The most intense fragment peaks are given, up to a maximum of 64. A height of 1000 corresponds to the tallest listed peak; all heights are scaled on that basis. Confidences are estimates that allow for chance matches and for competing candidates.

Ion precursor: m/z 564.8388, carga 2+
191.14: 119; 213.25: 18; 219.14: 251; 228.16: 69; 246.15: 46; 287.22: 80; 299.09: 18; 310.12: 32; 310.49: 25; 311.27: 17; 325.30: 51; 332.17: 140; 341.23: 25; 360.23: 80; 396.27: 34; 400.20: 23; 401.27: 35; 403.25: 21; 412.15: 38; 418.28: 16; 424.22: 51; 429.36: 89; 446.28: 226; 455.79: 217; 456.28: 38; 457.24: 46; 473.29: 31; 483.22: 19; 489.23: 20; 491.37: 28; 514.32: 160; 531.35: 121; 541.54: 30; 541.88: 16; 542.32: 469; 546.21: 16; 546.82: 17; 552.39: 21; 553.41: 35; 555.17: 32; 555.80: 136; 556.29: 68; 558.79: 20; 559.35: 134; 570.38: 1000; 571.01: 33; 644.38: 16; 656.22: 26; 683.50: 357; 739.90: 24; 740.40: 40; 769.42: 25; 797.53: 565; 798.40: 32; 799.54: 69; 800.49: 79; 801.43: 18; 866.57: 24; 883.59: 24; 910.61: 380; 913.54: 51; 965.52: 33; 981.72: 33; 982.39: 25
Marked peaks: a2 191.14; b2 219.14; y2-18 228.16; y2 246.15; b3 332.17; y3 360.23; b4-17 429.36; b4 446.28; y8(2+) 455.79; y4 473.29; y9(2+) 491.37; a5 531.35; b5-17 542.32; y5-18 552.39; y5-17 553.41; precursor-18(2+) 555.80; b5 559.35; y5 570.38; y6 683.50; b7 769.42; y7 797.53; y7 iso1 798.40; b8-17 866.57; b8 883.59; y8 910.61; b9-17 965.52; y9 981.72
Proposed peptides:
#1 FALNLPLNVK, probability 99%
Modified residues: none
Calculated monoisotopic mass: 1127.6703 Da
Error: -6.4 ppm
Share of listed intensity explained: 78%
Organism: Prymnesium parvum
Neutral mass: 1127.663 Da

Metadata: The sample under study is from Prymnesium parvum. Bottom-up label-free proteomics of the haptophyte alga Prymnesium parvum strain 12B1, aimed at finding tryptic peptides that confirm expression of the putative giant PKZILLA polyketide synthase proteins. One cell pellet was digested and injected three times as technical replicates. Sample conditions: strain: 12B1; material: lyophilized cell pellet; extract: tryptic peptides (urea/SDS lysate). Proteins were cut into peptides with trypsin. Instrument and fragmentation method: Orbitrap Fusion, CID. Fragment m/z values are accurate only to about 0.5.